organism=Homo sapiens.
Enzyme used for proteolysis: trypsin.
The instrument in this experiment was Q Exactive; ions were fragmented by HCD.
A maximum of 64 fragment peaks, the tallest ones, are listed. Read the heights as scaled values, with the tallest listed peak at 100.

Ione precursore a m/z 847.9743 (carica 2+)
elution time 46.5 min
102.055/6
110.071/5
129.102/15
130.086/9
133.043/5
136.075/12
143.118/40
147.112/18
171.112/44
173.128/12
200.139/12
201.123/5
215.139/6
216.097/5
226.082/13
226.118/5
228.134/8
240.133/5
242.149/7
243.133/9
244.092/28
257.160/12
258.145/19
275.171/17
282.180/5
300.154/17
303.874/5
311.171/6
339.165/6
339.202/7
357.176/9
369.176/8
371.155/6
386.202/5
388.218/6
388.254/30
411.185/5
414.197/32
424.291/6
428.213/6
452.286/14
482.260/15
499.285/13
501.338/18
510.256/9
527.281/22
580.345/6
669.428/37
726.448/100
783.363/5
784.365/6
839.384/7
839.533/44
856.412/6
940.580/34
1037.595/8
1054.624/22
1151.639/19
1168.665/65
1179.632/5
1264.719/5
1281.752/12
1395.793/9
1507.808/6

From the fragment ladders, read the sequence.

The 2+ precursor at m/z 847.9743 corresponds to a neutral mass of 1693.934 Da.

y series, read from the C-terminus, starting from water plus a proton (19.018):
y1 147.112: +128.094 = K
y2 275.171: +128.059 = Q
y3 388.254: +113.083 = L/I
y4 501.338: +113.084 = L/I
y6 669.428: +168.090 = possibly A + P (order not shown)
y7 726.448: +57.020 = G
y8 839.533: +113.085 = L/I
y9 940.580: +101.047 = T
y10 1054.624: +114.044 = N
y11 1168.665: +114.041 = N
y12 1281.752: +113.087 = L/I
y13 1395.793: +114.041 = N
Last y -> MH+ (whole peptide): 299.15 = possibly L/I + W (order not shown)

Start at 1.007 (a proton) and follow the b series from the N-terminus:
b2 171.112: +170.105 = possibly A + V, or G + L/I (order not shown)
b3 300.154: +129.042 = E
b4 414.197: +114.043 = N
b5 527.281: +113.084 = L/I
b ion 856.412: +329.131 = unidentified residues

The steps fix (170.105 Da)ENLNNTLG(168.090 Da)LLQK, where a mass stands for residues that they leave open. L stands for leucine or isoleucine, which have the same mass.

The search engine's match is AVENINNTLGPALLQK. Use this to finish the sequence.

170.105 = AV (calculated 170.106)
168.090 = PA (calculated 168.090)
Whole peptide: calculated 1693.936 Da, measured 1693.934.

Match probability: 99%
Assignments:
mz,ion
102.055,imm E
129.102,y1-H2O
130.086,y1-NH3
143.118,a2
147.112,y1
171.112,b2
200.139,int NI-CO
215.139,int TL
216.097,int NT
226.082,int EN-H2O
226.118,int GPA
228.134,int NI
242.149,int LQ
244.092,int EN
257.160,y2-H2O
258.145,y2-NH3
275.171,y2
282.180,int PAL
300.154,b3
339.165,int ENI-H2O
339.202,int LGPA
357.176,int ENI
386.202,a4
388.254,y3
414.197,b4
499.285,a5
501.338,y4
510.256,b5-NH3
527.281,b5
669.428,y6
726.448,y7
839.384,b8-NH3
839.533,y8
856.412,b8
940.580,y9
1037.595,y10-NH3
1054.624,y10
1151.639,y11-NH3
1168.665,y11
1264.719,y12-NH3
1281.752,y12
1395.793,y13
1507.808,y14-NH3